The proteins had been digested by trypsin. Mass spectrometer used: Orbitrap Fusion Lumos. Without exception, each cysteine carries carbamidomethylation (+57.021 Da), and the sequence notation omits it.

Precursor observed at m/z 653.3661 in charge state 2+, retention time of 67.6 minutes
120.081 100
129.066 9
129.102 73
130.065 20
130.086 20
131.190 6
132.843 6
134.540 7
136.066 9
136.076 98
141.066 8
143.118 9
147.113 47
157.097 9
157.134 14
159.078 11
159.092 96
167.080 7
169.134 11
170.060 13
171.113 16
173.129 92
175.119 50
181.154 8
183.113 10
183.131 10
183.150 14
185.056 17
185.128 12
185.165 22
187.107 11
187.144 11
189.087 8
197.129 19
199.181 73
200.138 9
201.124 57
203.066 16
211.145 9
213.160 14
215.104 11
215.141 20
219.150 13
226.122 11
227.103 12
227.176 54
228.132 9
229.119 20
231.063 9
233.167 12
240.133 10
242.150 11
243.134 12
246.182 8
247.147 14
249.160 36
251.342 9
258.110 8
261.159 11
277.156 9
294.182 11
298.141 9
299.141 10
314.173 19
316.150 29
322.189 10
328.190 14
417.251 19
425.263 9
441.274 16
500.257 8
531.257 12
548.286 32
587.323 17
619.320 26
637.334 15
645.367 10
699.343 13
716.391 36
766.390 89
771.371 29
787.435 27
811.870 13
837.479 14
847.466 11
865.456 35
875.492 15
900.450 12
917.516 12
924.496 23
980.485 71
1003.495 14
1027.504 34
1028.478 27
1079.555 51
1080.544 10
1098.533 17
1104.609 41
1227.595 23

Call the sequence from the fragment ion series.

A neutral mass of 1304.718 Da follows from the precursor at m/z 653.3661 with charge 2+.

y series | from C-terminus | start H2O + H+ (19.018):
y1 175.119: +156.101 = R
y2 322.189: +147.070 = F
y4 548.286: +226.097 = a gap that may be E + P (this step gives no order)
y5 619.320: +71.034 = A
y6 766.390: +147.070 = F
y7 865.456: +99.066 = V
y8 980.485: +115.029 = D
y9 1079.555: +99.070 = V
Subtract the last y ion from the whole peptide (MH+): 226.17 = a mass that would fit L/I + L/I

b-ion ladder, read starting at the N-terminus, from a single proton (1.007):
b2 227.176: +226.169 = a mass that would fit L/I + L/I
b4 441.274: +214.098 = a gap that may be D + V (this step gives no order)

Result: <gap 226.169>VDVFA<gap 226.097>FR, incomplete where a mass is shown.

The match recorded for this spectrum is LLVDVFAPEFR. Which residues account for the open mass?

LL accounts for the 226.169 gap (calc. 226.168).
PE accounts for the 226.097 gap (calc. 226.095).
Total: 1304.713 Da calculated, 1304.718 Da from the precursor.

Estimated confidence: near certain, 99%
Marked peaks: y(1) = 175.119 | y(2) = 322.189 | y(4) = 548.286 | y(5) = 619.320 | y(6) = 766.390 | y(7) = 865.456 | y(8) = 980.485 | y(9) = 1079.555 | b(2) = 227.176 | b(4) = 441.274 | y(4)-NH3 = 531.257 | a(2) = 199.181 | internal APE = 298.141 | internal VDV = 314.173 | internal LVD = 328.190 | F immonium = 120.081